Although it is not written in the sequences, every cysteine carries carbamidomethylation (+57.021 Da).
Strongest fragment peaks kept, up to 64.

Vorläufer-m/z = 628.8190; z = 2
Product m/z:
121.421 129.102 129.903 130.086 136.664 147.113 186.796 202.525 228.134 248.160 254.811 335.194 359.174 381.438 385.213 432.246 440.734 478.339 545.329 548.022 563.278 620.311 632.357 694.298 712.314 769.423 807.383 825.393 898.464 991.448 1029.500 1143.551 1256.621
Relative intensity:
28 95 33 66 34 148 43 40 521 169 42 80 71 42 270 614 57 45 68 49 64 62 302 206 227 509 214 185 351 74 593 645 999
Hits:
1. INMEHSLPSTK, 99%
PTMs: none
Formula: C53H89N15O18S
Calculated monoisotopic mass: 1255.6231 Da
Mass error: +0.3 ppm
Intensity explained: 81%
Cleavages seen: 10 of 10
Protein match: Uncharacterized protein LOC113503390 (LOC113503390, A0A7E5WL96)
Protein positions: 1079-1089
Organism: Trichoplusia ni
Fragment annotation: {"147.113": "y1", "248.160": "y2", "335.194": "y3", "432.246": "y4", "545.329": "y5", "632.357": "y6", "769.423": "y7", "385.213": "y7++", "898.464": "y8", "1029.500": "y9", "1143.551": "y10", "228.134": "b2", "359.174": "b3", "712.314": "b6", "825.393": "b7", "129.102": "y1-H2O", "130.086": "y1-NH3", "440.734": "y8-H2O++", "563.278": "y10-H2O++", "694.298": "b6-H2O", "807.383": "b7-H2O", "991.448": "b9-H2O", "620.311": "precursor-NH3++"}

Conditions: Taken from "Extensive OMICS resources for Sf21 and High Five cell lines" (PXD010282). The study's record names Spodoptera frugiperda and Trichoplusia ni. Conditions of this sample: strain: High Five; material: cells; extract: tryptic peptides, high pH reversed-phase prefractionated; method: MaxQuant Andromeda peak list, HCD FTMS. Protein digestion was performed with trypsin. Note that fragments of known charge are reported as if singly charged.